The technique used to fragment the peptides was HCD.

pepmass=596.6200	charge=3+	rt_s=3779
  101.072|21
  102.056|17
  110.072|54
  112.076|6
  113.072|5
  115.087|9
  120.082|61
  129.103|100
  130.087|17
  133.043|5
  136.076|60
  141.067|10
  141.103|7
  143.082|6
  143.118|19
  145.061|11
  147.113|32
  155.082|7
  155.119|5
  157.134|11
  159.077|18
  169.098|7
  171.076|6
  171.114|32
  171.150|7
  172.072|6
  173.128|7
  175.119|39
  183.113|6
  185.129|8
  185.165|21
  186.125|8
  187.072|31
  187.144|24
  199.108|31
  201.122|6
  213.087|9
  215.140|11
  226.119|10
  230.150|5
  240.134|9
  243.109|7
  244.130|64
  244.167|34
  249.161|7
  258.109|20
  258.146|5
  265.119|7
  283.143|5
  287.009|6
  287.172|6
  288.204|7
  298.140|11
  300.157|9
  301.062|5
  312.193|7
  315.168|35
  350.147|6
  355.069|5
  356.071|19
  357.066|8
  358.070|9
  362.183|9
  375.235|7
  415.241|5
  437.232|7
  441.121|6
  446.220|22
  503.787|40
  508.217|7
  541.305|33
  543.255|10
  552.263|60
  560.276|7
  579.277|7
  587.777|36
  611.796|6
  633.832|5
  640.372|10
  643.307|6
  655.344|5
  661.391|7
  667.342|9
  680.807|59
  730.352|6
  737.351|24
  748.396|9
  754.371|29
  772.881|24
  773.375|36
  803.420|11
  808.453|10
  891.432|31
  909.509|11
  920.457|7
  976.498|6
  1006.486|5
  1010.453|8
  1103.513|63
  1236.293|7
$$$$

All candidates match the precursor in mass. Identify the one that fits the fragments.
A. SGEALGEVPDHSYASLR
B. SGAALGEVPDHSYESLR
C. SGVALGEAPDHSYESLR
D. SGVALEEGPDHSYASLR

Option C, SGVALGEAPDHSYESLR. In terms of matched b and y ions, the counts are 4 for A, 10 for B, 16 for C and 9 for D.

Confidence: very likely, 90%
Peak identities: immonium E (102.056), immonium H (110.072), immonium Y (136.076), b2 (145.061), y1 (175.119), b3-H2O (226.119), b3 (244.130), internal GEA (258.109), a4 (287.172), y2 (288.204), internal EAP (298.140), internal LGE (300.157), b4 (315.168), internal PDH (350.147), y3 (375.235), y7++ (446.220), y9-H2O++ (543.255), y9++ (552.263), y10++ (587.777), y5 (667.342), y12++ (680.807), y13++ (737.351), y6 (754.371), y14++ (772.881), y7 (891.432), y9 (1103.513)